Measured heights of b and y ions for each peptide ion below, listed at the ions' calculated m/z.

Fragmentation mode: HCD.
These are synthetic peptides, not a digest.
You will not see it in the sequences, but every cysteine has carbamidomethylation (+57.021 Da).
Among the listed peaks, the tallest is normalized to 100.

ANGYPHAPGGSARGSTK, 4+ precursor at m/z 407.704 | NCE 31
147.113 / 12 <y1>
186.087 / 10 <b2>
207.122 / 14 <y6+++>
243.109 / 1 <b3>
248.160 / 1 <y2>
306.498 / 8 <y10+++>
310.180 / 1 <y6++>
353.696 / 1 <y7++>
375.863 / 43 <y12+++>
382.206 / 3 <y8++>
392.214 / 3 <y4>
408.214 / 81 <y13+++>
410.717 / 14 <y9++>
459.244 / 100 <y10++>
481.576 / 3 <y15+++>
494.762 / 52 <y11++>
563.292 / 22 <y12++>
611.818 / 22 <y13++>
619.352 / 2 <y6>
647.308 / 1 <b14++>
706.384 / 1 <y7>
763.406 / 7 <y8>
820.427 / 26 <y9>
917.480 / 52 <y10>
988.517 / 15 <y11>

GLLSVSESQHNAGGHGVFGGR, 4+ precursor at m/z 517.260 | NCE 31
171.113 / 45 <b2>
175.119 / 6 <y1>
284.197 / 7 <b3>
289.162 / 5 <y3>
365.193 / 13 <y7++>
371.229 / 6 <b4>
422.215 / 6 <y9++>
436.230 / 33 <y4>
457.733 / 5 <y10++>
460.889 / 7 <y14+++>
503.903 / 13 <y15+++>
514.755 / 18 <y11++>
532.914 / 80 <y16+++>
535.299 / 19 <y5>
557.329 / 16 <b6>
565.936 / 46 <y17+++>
583.284 / 46 <y12++>
592.320 / 46 <y6>
594.947 / 61 <y18+++>
632.642 / 17 <y19+++>
647.313 / 6 <y13++>
690.829 / 49 <y14++>
755.351 / 27 <y15++>
798.867 / 100 <y16++>
843.422 / 15 <y9>
848.401 / 22 <y17++>
891.917 / 6 <y18++>
914.459 / 12 <y10>
1028.502 / 7 <y11>

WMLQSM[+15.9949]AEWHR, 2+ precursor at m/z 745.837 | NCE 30
175.119 / 41 <y1>
312.178 / 23 <y2>
318.127 / 100 <b2>
431.211 / 25 <b3>
498.257 / 40 <y3>
587.277 / 46 <y9++>
627.300 / 21 <y4>
652.797 / 32 <y10++>
698.337 / 28 <y5>
845.372 / 24 <y6>
932.404 / 83 <y7>
1060.463 / 78 <y8>
1173.547 / 55 <y9>
1304.587 / 10 <y10>

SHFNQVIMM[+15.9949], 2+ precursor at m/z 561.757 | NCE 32
166.053 / 100 <y1>
225.098 / 18 <b2>
297.094 / 37 <y2>
372.167 / 12 <b3>
486.210 / 6 <b4>
614.268 / 40 <b5>
713.337 / 48 <b6>
826.421 / 20 <b7>

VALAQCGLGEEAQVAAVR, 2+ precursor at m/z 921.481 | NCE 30
171.113 / 28 <b2>
175.119 / 24 <y1>
274.187 / 11 <y2>
284.197 / 49 <b3>
345.224 / 19 <y3>
355.234 / 21 <b4>
416.262 / 31 <y4>
483.293 / 11 <b5>
515.270 / 4 <y10++>
515.330 / 18 <y5>
643.389 / 10 <y6>
680.338 / 6 <y13++>
700.345 / 5 <b7>
714.426 / 18 <y7>
744.367 / 4 <y14++>
813.429 / 6 <b8>
836.428 / 3 <y16++>
843.468 / 27 <y8>
972.511 / 19 <y9>
1029.532 / 100 <y10>
1142.616 / 18 <y11>
1199.638 / 63 <y12>
1359.669 / 62 <y13>
1487.727 / 24 <y14>
1558.764 / 13 <y15>

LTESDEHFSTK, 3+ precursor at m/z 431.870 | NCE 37
147.113 / 100 <y1>
215.139 / 16 <b2>
248.160 / 31 <y2>
335.193 / 42 <y3>
432.198 / 61 <y7++>
475.714 / 14 <y8++>
482.261 / 59 <y4>
619.320 / 38 <y5>
748.362 / 25 <y6>
863.389 / 21 <y7>
950.421 / 52 <y8>

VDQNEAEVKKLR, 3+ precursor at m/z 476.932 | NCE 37
175.119 / 67 <y1>
208.653 / 1 <y3++>
215.103 / 38 <b2>
272.700 / 6 <y4++>
288.203 / 52 <y2>
322.234 / 21 <y5++>
343.161 / 4 <b3>
386.756 / 8 <y6++>
416.298 / 87 <y3>
422.274 / 46 <y7++>
457.204 / 1 <b4>
486.795 / 20 <y8++>
543.817 / 38 <y9++>
544.393 / 91 <y4>
586.247 / 2 <b5>
607.846 / 11 <y10++>
643.461 / 84 <y5>
665.360 / 32 <y11++>
772.504 / 77 <y6>
843.541 / 100 <y7>
972.584 / 40 <y8>
1086.627 / 44 <y9>

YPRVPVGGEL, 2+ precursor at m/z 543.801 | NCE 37
132.102 / 71 <y1>
261.123 / 2 <b2>
261.145 / 2 <y2>
307.176 / 13 <b5++>
375.187 / 3 <y4>
385.221 / 2 <b7++>
413.732 / 1 <b8++>
417.224 / 41 <b3>
474.256 / 4 <y5>
516.293 / 40 <b4>
571.309 / 8 <y6>
613.346 / 9 <b5>
670.377 / 3 <y7>
712.414 / 45 <b6>
769.436 / 33 <b7>
826.457 / 100 <b8>
923.531 / 27 <y9>
955.500 / 63 <b9>

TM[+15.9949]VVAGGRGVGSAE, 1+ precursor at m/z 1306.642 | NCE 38
148.060 / 28 <y1>
219.098 / 24 <y2>
249.090 / 100 <b2>
348.159 / 67 <b3>
363.151 / 33 <y4>
447.227 / 24 <b4>
462.219 / 25 <y5>
519.241 / 53 <y6>
675.342 / 53 <y7>
732.363 / 70 <y8>
789.385 / 91 <y9>
860.422 / 62 <y10>
959.490 / 41 <y11>
1058.559 / 99 <y12>

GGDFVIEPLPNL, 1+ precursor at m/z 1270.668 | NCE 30
115.050 / 1 <b2>
230.077 / 2 <b3>
246.145 / 5 <y2>
343.198 / 100 <y3>
377.146 / 9 <b4>
456.282 / 5 <y4>
476.214 / 19 <b5>
553.334 / 24 <y5>
589.298 / 8 <b6>
682.377 / 4 <y6>
718.341 / 7 <b7>
795.461 / 1 <y7>
815.393 / 6 <b8>
928.477 / 5 <b9>

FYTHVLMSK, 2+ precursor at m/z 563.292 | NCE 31
147.113 / 36 <y1>
234.145 / 35 <y2>
311.139 / 33 <b2>
357.702 / 29 <y6++>
365.185 / 19 <y3>
408.226 / 57 <y7++>
412.187 / 4 <b3>
478.269 / 42 <y4>
489.758 / 39 <y8++>
549.246 / 17 <b4>
577.338 / 39 <y5>
648.314 / 25 <b5>
714.397 / 50 <y6>
761.398 / 21 <b6>
815.444 / 100 <y7>
892.439 / 13 <b7>
978.508 / 23 <y8>

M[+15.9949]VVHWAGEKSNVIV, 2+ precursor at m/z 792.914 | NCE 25
231.170 / 9 <y2>
247.111 / 10 <b2>
346.180 / 13 <b3>
483.238 / 16 <b4>
620.328 / 12 <y11++>
628.298 / 17 <b11++>
669.318 / 36 <b5>
677.832 / 62 <b12++>
734.374 / 100 <b13++>
740.355 / 17 <b6>
845.473 / 10 <y8>
916.510 / 12 <y9>
926.419 / 30 <b8>
1054.514 / 10 <b9>
1102.589 / 17 <y10>
1239.648 / 11 <y11>

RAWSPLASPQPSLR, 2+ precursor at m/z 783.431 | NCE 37
175.119 / 100 <y1>
228.146 / 14 <b2>
288.203 / 10 <y2>
375.235 / 6 <y3>
391.719 / 6 <b7++>
414.225 / 11 <b3>
435.235 / 7 <b8++>
472.288 / 33 <y4>
483.761 / 2 <b9++>
501.257 / 23 <b4>
533.306 / 4 <y10++>
598.310 / 2 <b5>
600.346 / 3 <y5>
697.399 / 43 <y6>
711.394 / 19 <b6>
782.431 / 33 <b7>
784.431 / 27 <y7>
855.468 / 28 <y8>
869.463 / 65 <b8>
966.516 / 10 <b9>
968.552 / 16 <y9>
1065.605 / 81 <y10>
1094.574 / 62 <b10>
1152.637 / 33 <y11>
1278.659 / 8 <b12>
1338.716 / 30 <y12>
1391.743 / 10 <b13>
1409.754 / 37 <y13>

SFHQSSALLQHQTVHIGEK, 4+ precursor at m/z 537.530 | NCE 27
147.113 / 19 <y1>
235.108 / 6 <b2>
292.164 / 20 <y5++>
333.177 / 29 <y3>
350.189 / 12 <y9+++>
372.167 / 23 <b3>
373.167 / 13 <b7++>
429.709 / 12 <b8++>
430.570 / 31 <y11+++>
446.261 / 31 <y4>
456.251 / 4 <y8++>
468.265 / 22 <y12+++>
491.944 / 5 <y13+++>
500.225 / 13 <b4>
524.780 / 100 <y9++>
549.965 / 9 <y15+++>
567.953 / 13 <b15+++>
583.320 / 32 <y5>
588.810 / 39 <y10++>
592.651 / 6 <y16+++>
638.338 / 58 <y17+++>
645.352 / 94 <y11++>
667.669 / 25 <b18+++>
674.289 / 12 <b6>
682.388 / 6 <y6>
682.839 / 6 <b12++>
701.894 / 43 <y12++>
733.363 / 16 <b13++>
737.412 / 25 <y13++>
745.326 / 56 <b7>
780.928 / 6 <y14++>
782.897 / 5 <b14++>
783.436 / 23 <y7>
824.444 / 5 <y15++>
858.410 / 56 <b8>
911.495 / 12 <y8>
971.495 / 10 <b9>
1048.553 / 10 <y9>
1099.553 / 5 <b10>